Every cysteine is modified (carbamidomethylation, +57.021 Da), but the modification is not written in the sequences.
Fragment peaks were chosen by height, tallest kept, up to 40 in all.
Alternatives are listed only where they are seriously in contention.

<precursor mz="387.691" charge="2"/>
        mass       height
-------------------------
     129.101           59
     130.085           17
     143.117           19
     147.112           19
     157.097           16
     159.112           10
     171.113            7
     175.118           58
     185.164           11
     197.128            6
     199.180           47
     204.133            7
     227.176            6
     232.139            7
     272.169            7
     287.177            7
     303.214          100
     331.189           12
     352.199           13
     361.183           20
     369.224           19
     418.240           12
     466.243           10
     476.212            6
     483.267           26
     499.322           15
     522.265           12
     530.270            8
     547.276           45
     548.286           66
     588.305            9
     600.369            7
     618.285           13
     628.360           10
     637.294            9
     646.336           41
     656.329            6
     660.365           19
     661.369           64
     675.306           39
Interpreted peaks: a2 (129.101) | b2 (157.097) | y1 (175.118) | y2 (232.139) | y3 (361.183) | y4 (476.212) | y6 (618.285) | y7 (675.306)
Match: VGAADEGR
Estimated confidence: 0.99
Modified residues: none
Matched intensity: 25%
Cleavages seen: 6 of 7
Source protein: Alanine--tRNA ligase, mitochondrial (Aars2, Q14CH7)
Position in protein: 304-311
Observed mass: 773.367 Da

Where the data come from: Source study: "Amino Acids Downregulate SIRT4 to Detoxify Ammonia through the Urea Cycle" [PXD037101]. Sample from Mus musculus. Experimental condition: material: liver; extract: carbamyl-lysine peptide immunoenrichment. Enzymatic digestion was performed using trypsin. Recorded with HCD fragmentation (instrument: Orbitrap Fusion Lumos).